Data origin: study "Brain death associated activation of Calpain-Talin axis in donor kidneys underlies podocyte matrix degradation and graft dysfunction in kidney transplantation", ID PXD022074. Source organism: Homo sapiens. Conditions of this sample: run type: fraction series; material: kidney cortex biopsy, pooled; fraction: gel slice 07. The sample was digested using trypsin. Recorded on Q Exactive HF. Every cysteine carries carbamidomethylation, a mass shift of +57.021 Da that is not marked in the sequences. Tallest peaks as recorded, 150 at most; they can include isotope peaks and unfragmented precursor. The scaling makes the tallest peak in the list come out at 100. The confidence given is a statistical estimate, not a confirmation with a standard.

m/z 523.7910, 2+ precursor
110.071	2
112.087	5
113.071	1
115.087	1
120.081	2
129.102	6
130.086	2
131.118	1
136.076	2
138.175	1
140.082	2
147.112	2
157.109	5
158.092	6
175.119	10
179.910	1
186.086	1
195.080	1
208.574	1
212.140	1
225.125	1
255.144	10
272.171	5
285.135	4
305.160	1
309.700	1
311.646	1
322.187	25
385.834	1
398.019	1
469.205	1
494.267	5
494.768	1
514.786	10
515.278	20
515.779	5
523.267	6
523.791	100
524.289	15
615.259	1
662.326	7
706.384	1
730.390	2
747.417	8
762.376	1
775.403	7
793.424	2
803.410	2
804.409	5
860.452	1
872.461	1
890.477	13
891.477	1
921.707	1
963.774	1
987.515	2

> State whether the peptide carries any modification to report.
No modifications to list.

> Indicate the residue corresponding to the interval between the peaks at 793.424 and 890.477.
The distance between the peaks is 97.053, which fits the residue mass of proline (P), 97.053.

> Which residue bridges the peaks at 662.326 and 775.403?
Peak-to-peak difference 113.077; matches leucine or isoleucine (L/I), residue mass 113.084.

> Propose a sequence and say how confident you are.
RPSTYGIPR (confidence 0.99)

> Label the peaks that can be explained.
Imm-R-NH3 112.087, Imm-Y 136.076, y1-H2O 157.109, y1-NH3 158.092, y1 175.119, y2-NH3 255.144, y2 272.171, prec-H2O²⁺ 514.786, prec-NH3²⁺ 515.278, prec-NH3²⁺ isotope 515.779, prec²⁺ 523.791, prec²⁺ isotope 524.289, b6 662.326, y6 706.384, a7 747.417, b7 775.403, y7 793.424, b8 872.461, y8 890.477, y8 isotope 891.477

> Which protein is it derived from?
General transcription factor II-I (GTF2I, P78347), residues 410 to 418.

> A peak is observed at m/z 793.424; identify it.
Ion y7 is the peak at m/z 793.424: the last 7 residues (STYGIPR), charge 1+.

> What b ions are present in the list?
b6, b7 and b8.